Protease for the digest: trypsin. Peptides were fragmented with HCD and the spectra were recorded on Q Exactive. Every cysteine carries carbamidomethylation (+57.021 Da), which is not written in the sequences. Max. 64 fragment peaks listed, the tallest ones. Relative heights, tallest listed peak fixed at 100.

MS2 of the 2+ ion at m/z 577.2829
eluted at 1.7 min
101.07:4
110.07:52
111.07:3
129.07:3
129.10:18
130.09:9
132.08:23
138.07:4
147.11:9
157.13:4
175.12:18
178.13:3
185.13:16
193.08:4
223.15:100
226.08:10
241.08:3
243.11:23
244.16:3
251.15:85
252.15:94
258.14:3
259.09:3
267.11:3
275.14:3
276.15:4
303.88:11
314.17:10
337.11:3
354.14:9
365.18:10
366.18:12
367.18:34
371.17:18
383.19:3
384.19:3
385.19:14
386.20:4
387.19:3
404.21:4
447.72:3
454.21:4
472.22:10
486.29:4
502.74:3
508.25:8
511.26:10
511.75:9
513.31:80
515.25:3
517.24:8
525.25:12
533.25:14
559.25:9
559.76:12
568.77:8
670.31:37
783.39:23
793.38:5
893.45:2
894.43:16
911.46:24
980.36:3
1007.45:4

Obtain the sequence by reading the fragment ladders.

The 2+ precursor ion, m/z 577.2829, has neutral mass 1152.551 Da.

y-ion series, C-terminus onward, starting at 19.018 (water plus a proton):
y1 147.11: +128.09 = K
y2 276.15: +129.04 = E
y3 404.21: +128.06 = Q
y4 533.25: +129.04 = E
y5 670.31: +137.06 = H
y6 783.39: +113.08 = L/I
y7 911.46: +128.07 = Q
Spacing between the final y ion and MH+: 242.10 = a gap, perhaps N + Q

The b series goes from the N-terminus, and its starting value is a proton (1.007):
b2 243.11: +242.10 = a gap, perhaps N + Q
b3 371.17: +128.06 = Q
b? 1007.45: +636.28 = an open gap
End of the b ladder to MH+ - H2O: 128.10 = K

The steps fix [242.10]QLHEQEK, where a mass stands for residues that they leave open. L = Leu or Ile.

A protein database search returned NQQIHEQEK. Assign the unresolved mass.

242.10 = NQ (calculated 242.102)
Total: 1152.552 Da calculated, 1152.551 Da from the precursor.

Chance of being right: 99%
Peak identities: 101.07: imm(Q) | 110.07: imm(H) | 129.10: y1-H2O | 130.09: y1-NH3 | 147.11: y1 | 226.08: b2-NH3 | 243.11: b2 | 258.14: y2-H2O | 276.15: y2 | 354.14: b3-NH3 | 371.17: b3 | 386.20: y3-H2O | 387.19: y3-NH3 | 404.21: y3 | 447.72: y7-NH3++ | 508.25: internal QIHE | 511.26: y8-H2O++ | 511.75: y8-NH3++ | 515.25: y4-H2O | 533.25: y4 | 568.77: precursor-NH3++ | 670.31: y5 | 783.39: y6 | 893.45: y7-H2O | 894.43: y7-NH3 | 911.46: y7 | 1007.45: b8